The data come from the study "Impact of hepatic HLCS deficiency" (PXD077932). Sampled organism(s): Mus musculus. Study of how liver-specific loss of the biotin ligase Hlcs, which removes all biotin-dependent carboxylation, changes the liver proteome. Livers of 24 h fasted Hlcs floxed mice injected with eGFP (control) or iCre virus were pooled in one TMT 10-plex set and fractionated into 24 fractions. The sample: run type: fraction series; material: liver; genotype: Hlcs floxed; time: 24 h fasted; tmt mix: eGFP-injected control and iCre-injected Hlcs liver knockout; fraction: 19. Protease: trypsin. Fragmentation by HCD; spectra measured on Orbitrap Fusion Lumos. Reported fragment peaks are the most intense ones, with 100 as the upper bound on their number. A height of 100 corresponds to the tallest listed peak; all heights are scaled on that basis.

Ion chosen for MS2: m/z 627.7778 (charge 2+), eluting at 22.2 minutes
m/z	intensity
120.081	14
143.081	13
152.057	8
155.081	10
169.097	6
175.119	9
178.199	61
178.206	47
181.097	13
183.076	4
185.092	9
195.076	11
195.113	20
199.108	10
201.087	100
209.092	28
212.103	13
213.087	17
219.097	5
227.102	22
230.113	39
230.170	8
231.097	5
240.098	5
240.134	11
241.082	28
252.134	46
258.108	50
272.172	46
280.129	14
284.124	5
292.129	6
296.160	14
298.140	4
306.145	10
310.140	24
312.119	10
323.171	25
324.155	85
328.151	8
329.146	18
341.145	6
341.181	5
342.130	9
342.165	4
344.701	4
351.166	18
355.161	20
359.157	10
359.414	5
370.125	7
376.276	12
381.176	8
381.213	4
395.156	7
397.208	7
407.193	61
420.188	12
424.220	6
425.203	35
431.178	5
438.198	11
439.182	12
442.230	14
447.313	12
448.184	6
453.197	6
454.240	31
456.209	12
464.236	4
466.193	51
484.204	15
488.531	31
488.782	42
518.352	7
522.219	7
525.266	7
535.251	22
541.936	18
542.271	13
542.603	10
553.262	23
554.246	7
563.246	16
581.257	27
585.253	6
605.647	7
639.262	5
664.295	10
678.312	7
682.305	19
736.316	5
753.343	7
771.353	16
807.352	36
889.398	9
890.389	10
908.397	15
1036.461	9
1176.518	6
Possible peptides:
1. EPAADPPETQEA, 99%
Explained intensity: 46%; Bonds covered: 8 of 11; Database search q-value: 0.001; Protein: Melanoma inhibitory activity protein 2 (Mia2, Q91ZV0); Location: 1385-1396; Species: Mus musculus; Measured neutral mass: 1253.541 Da
Annotation: a2 at 199.108 | y2-H2O at 201.087 | b2-H2O at 209.092 | y2 at 219.097 | b2 at 227.102 | internal PAA at 240.134 | internal AAD at 258.108 | b3-H2O at 280.129 | internal ADP at 284.124 | b3 at 298.140 | internal PPE-H2O at 306.145 | internal DPP at 310.140 | internal PPE at 324.155 | internal PET at 328.151 | y3-H2O at 329.146 | internal ETQ-H2O at 341.145 | b4-H2O at 351.166 | internal PAAD at 355.161 | internal ETQ at 359.157 | internal ADPP at 381.176 | internal PPET at 425.203 | y4-NH3 at 431.178 | internal DPPE at 439.182 | a5 at 456.209 | b5-H2O at 466.193 | b5 at 484.204 | a6 at 553.262 | b6-H2O at 563.246 | b6 at 581.257 | internal PETQE at 585.253 | b7 at 678.312 | internal PPETQE at 682.305 | y7-H2O at 753.343 | y7 at 771.353 | b8 at 807.352 | b9-H2O at 890.389 | b9 at 908.397 | b10 at 1036.461